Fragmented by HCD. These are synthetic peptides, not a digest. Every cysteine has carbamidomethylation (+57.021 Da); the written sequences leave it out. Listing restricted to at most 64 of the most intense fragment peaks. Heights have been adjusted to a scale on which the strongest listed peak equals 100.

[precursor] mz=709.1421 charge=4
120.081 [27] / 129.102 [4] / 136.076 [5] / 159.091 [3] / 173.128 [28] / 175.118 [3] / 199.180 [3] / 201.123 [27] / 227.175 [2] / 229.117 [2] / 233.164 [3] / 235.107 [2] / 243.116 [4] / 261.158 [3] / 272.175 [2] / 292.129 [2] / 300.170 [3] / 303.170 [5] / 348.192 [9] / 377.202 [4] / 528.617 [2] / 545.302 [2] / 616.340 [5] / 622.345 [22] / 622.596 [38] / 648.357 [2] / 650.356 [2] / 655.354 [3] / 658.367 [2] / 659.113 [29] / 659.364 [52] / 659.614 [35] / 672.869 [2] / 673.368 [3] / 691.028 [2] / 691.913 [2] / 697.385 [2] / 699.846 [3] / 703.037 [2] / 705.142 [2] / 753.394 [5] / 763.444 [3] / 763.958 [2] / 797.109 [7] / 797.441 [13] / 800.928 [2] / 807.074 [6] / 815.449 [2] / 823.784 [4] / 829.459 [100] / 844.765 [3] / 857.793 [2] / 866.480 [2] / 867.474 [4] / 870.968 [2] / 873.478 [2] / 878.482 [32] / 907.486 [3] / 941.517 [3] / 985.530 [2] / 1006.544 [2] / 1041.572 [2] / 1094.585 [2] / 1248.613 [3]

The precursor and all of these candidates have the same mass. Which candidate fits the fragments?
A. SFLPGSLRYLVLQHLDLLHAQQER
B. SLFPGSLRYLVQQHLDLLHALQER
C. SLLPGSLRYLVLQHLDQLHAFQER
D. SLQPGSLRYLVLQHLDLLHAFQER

It's B: SLFPGSLRYLVQQHLDLLHALQER.

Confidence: 0.99
Peak annotations:
y1	175.118
y4	545.302
y5	616.340
y6	753.394
y6(2+)	377.202
y7	866.480
y9	1094.585
y11(2+)	672.869
y13(2+)	800.928
y16(3+)	659.364
y20(3+)	797.109
y21(3+)	829.459
y21(4+)	622.345
y22(3+)	878.482
y22(4+)	659.113
b2	201.123
b3	348.192
a2	173.128
int LL-CO	199.180
int LL	227.175
int LD	229.117
int LF-CO	233.164
int LF	261.158
imm. F	120.081
imm. Y	136.076
y21(4+) isotope	622.596
y11(2+) isotope	673.368
y20(3+) isotope	797.441